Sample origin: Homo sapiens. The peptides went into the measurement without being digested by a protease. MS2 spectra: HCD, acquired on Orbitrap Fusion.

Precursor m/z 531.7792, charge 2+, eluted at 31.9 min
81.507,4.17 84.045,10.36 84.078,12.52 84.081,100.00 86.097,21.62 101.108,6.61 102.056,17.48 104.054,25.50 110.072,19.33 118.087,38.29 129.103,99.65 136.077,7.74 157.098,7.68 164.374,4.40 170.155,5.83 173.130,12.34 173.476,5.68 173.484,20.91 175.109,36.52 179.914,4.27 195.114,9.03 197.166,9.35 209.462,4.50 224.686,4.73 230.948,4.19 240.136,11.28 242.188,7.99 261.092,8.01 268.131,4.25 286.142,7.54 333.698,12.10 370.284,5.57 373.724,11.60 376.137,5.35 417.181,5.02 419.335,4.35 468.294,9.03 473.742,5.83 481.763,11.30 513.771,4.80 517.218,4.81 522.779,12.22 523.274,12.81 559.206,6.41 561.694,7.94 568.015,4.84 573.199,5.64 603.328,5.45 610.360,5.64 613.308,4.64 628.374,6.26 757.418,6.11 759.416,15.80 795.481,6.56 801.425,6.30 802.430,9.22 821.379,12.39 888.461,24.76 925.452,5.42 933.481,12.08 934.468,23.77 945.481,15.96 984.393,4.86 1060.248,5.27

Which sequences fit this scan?
* KLKEEMEGV - 0.99

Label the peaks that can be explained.
y1+ (118.087); y2+ (175.109); y7+ (821.379); y8+ (934.468); b2+ (242.188); b3+ (370.284); b5+ (628.374); b6+ (759.416); b7+ (888.461); b8+ (945.481); y2-H2O+ (157.098); y3-H2O+ (286.142); y4-H2O+ (417.181); b5-H2O+ (610.360); a1+ (101.108); precursor-H2O++ (522.779); precursor-NH3++ (523.274); immonium E-H2O (84.045); immonium K-NH3 (84.081); immonium L/I (86.097); immonium E (102.056); immonium M (104.054)